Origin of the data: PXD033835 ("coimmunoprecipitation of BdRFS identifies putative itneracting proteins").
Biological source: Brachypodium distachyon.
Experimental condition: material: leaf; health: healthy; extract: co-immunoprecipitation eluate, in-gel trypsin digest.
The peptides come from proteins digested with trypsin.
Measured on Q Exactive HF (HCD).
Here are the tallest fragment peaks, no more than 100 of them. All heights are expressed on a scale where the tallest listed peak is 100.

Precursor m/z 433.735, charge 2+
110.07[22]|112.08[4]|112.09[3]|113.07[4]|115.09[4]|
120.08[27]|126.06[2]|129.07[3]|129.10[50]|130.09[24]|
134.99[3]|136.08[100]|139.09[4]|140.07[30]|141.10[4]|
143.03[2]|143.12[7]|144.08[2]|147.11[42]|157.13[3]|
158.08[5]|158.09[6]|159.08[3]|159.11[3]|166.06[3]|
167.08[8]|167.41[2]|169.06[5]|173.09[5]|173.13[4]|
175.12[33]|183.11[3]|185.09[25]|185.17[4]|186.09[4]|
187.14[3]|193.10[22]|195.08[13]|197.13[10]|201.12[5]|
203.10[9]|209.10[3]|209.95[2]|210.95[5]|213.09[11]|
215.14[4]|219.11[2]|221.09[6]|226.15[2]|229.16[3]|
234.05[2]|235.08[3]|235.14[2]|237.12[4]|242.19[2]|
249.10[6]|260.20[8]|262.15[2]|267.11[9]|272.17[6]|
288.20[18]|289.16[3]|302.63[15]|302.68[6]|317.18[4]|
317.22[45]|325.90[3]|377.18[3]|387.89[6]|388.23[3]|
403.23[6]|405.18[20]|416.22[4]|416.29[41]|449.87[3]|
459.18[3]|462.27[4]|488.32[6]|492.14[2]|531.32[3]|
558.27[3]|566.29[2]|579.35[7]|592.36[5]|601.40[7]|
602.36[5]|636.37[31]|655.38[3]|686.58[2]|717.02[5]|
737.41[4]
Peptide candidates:
- ETGYVGLK [99%]
Modified residues: none
Theoretical neutral mass: 865.4545 Da
Matched intensity: 43%
Measured neutral mass: 865.455 Da
Interpreted peaks:
147.11	y1
260.20	y2
317.22	y3
416.29	y4
579.35	y5
636.37	y6
737.41	y7
129.10	y1-H2O
130.09	y1-NH3
242.19	y2-H2O
213.09	b2-H2O
203.10	a2
377.18	GYVG internal
136.08	immonium Y